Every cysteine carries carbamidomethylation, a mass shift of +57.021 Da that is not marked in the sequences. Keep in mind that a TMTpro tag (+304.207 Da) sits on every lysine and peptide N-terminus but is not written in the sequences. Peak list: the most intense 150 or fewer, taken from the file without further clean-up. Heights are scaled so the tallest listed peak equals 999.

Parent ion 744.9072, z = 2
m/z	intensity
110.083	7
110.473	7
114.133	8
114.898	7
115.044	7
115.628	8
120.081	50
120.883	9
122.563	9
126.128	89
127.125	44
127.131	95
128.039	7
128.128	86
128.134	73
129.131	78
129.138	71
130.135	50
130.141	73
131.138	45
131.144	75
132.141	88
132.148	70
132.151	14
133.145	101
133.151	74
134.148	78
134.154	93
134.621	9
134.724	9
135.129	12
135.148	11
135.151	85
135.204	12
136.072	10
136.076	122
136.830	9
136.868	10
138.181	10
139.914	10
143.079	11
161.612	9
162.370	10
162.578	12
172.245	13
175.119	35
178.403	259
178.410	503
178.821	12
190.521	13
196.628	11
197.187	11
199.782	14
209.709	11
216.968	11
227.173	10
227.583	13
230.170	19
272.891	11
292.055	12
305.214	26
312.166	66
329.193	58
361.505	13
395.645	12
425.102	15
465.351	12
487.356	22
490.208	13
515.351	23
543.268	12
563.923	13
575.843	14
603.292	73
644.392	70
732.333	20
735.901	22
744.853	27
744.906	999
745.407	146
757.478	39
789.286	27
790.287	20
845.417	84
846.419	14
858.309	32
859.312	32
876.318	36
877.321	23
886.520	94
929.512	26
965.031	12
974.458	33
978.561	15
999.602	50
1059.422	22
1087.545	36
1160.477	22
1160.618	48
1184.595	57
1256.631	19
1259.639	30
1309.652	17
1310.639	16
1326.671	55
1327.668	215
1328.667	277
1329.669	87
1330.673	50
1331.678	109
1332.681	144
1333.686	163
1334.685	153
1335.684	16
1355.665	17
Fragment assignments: nothing assigned
Proposed peptide: no confident match
Precursor neutral mass: 1487.800 Da

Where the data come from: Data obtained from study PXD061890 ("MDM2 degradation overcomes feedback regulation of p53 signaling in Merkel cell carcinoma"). The analysed material came from Homo sapiens. Cleaved with trypsin. Fragmentation: HCD; instrument: Orbitrap Fusion Lumos.